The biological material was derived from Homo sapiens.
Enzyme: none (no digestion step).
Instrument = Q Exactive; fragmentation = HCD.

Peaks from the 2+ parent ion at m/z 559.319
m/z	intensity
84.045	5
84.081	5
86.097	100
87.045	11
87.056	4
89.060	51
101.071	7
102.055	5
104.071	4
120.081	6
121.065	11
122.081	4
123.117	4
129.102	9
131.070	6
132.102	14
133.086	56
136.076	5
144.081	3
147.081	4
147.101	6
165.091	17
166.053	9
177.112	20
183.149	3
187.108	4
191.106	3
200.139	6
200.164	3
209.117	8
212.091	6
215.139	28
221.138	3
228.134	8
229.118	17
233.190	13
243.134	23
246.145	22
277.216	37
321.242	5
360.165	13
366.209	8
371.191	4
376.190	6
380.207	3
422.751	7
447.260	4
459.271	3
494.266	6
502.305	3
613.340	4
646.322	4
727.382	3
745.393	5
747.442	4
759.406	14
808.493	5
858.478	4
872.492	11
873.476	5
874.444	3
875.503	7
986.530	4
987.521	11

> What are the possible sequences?
LEQKM[Oxidation]LLNL
ID confidence: confident, 99%
Other contenders: none in contention

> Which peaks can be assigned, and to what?
84.045,Imm-E-18
84.081,Imm-K-17
86.097,Imm-L/I
87.056,Imm-N
101.071,Imm-Q
102.055,Imm-E
132.102,y1
215.139,a2
228.134,y2-18
229.118,y2-17
243.134,b2
246.145,y2
371.191,b3
380.207,b6(2+)
494.266,y8-17(2+)
502.305,int. KM[Oxidation]LL
646.322,b5
747.442,y6
759.406,b6
808.493,b7-64
858.478,y7-17
872.492,b7
875.503,y7
986.530,b8
987.521,y8-17

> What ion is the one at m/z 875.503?
The identity of the m/z 875.503 peak is y7: the last 7 residues (QKMLLNL), charge 1+.

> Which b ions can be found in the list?
b2, b3, b5, b6, b7 and b8.

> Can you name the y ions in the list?
y1, y2, y6 and y7.

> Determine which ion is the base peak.
The peak at m/z 86.097 belongs to Imm-L/I, i.e. the immonium ion of leucine or isoleucine.